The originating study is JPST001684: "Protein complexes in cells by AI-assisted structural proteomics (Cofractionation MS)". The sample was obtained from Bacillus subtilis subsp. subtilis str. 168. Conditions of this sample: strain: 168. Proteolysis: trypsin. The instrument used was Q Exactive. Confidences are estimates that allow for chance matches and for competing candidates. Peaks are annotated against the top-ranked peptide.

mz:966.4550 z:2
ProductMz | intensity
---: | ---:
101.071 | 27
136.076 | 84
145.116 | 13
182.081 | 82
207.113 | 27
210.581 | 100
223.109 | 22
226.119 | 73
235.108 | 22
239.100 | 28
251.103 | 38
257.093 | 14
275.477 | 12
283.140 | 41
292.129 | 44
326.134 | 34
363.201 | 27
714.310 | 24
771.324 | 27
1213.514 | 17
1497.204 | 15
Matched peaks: {"y1 +Y": 182.081, "y2 +G": 239.100, "y3 +S": 326.134, "y6 +PQY": 714.310, "y7 +G": 771.324, "b2 +SF": 235.108, "b3 +G": 292.129, "a2": 207.113, "int. YS-CO": 223.109, "int. PQ": 226.119, "int. YS": 251.103, "int. GPQ": 283.140, "Q immonium": 101.071, "Y immonium": 136.076}
Likeliest peptide: SFGVSIVEGGDIGPQYSGY
Confidence: fairly high
Alternatives: none found
Modified residues: none
Protein: Cell wall-binding protein YqgA (yqgA, P54484)
Location: 77-95
Species: Bacillus subtilis
Neutral mass: 1930.895 Da
Cleavage: one end was not made by the enzyme